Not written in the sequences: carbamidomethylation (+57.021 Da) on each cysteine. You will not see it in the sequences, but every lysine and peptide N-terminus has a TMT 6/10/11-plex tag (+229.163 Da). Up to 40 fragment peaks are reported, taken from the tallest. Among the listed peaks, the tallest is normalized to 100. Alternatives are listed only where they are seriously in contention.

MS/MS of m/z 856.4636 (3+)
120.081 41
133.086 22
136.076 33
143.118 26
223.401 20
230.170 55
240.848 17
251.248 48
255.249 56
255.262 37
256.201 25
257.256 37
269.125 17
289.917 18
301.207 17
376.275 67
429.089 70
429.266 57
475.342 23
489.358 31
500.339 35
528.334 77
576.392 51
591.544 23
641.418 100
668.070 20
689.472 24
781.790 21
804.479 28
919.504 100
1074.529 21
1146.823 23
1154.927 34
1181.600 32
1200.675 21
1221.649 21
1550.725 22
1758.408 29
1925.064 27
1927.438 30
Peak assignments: [(120.081, "F immonium"), (136.076, "Y immonium"), (230.170, "intact tag"), (269.125, "int. PGN"), (301.207, "b1+"), (376.275, "y1+"), (429.266, "b2+"), (475.342, "y2+"), (500.339, "a3+"), (528.334, "b3+"), (576.392, "y3+"), (641.418, "b4+"), (689.472, "y4+"), (804.479, "b5+"), (919.504, "b6+"), (1200.675, "y9+")]
First choice: AQVLYDFTAEPGNNELTVK
How sure: secure
Alternatives: none close
Mods: only the fixed ones
Formula: C110[13C]8H185N25[15N]2O36
Monoisotopic mass: 2566.3685 Da
Precursor error: +0.2 ppm
Matched intensity: 51%
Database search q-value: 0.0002
Precursor neutral mass: 2566.369 Da

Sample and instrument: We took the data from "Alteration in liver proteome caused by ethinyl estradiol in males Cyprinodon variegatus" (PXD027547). The specimen is from Cyprinodon variegatus. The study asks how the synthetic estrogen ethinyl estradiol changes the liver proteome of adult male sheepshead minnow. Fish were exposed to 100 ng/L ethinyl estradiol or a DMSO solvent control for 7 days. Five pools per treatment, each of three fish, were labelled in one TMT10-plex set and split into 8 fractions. Digest: trypsin. MS instrument: LTQ Orbitrap Elite.